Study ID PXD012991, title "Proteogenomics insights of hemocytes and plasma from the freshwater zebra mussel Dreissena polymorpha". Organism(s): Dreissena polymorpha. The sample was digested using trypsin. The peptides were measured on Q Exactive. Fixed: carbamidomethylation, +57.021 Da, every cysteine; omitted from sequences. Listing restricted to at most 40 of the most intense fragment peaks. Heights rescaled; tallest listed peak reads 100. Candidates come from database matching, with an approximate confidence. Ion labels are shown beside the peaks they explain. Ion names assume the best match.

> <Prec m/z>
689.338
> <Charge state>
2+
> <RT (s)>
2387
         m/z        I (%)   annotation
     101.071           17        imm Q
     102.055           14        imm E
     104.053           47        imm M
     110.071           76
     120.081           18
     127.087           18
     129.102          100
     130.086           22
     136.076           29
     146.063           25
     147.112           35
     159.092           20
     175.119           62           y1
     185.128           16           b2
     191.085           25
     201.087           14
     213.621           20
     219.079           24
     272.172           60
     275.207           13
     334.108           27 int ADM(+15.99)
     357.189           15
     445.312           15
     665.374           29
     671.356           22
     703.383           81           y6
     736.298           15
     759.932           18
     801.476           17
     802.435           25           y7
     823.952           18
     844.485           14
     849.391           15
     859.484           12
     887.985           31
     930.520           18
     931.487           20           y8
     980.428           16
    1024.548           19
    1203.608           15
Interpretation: LADM(+15.99)EVQIESAR, probability 90%
Explained intensity: 28%
Bond coverage: 5 of 11
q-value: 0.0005
Source protein: Short-chain specific acyl-CoA dehydrogenase, mitochondrial (DPMN_033974, A0A9D4M6N7)
Location: 272-283